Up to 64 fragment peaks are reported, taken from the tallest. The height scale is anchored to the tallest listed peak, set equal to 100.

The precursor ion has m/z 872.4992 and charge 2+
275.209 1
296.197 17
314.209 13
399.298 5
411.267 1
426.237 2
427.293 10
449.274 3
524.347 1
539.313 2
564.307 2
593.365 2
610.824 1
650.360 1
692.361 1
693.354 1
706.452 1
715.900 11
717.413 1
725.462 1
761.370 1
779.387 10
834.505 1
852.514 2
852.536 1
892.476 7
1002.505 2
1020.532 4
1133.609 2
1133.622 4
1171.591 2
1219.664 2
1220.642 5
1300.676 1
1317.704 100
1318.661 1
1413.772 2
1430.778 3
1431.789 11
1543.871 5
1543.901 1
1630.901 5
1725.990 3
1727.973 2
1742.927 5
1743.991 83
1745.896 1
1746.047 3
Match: ISILPSLQLSQDSSKK
Match confidence: firm
Elemental formula: C76H134N20O26
Calculated mass: 1742.9778 Da
Mass error: +3.5 ppm
Bonds covered: 13 of 15
Measured neutral mass: 1742.984 Da
Interpreted peaks: y12 (1317.70), prec (1743.99), b3-H2O (296.20), b3 (314.21), y13 2+ (715.90), b4 (427.29), y7 (779.39), y8 (892.48), y15 (1630.90), y14 (1543.87), a4 (399.30), y11 (1220.64), y10 (1133.62), y9 (1020.53), y13 (1430.78), y4 (449.27), internal-PSLQ (426.24), b6-H2O (593.37), b8 (852.51), y5 (564.31), y13-NH3 (1413.77), y12-H2O 2+ (650.36), y11 2+ (610.82), b5 (524.35), y12-NH3 (1300.68), y6 (692.36), y7-H2O (761.37), b7-H2O (706.45), b8-H2O (834.51), y2 (275.21)

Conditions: The sample was taken from Chryseobacterium nematophagum. Overnight culture supernatants were filtered and proteins precipitated with TCA, then digested with trypsin by FASP. Peptides were run by nanoLC on a C18 Aurora column coupled to a timsTOF HT in DDA-PASEF mode. The protein sample was treated with trypsin for digestion. Data acquired on timsTOF HT.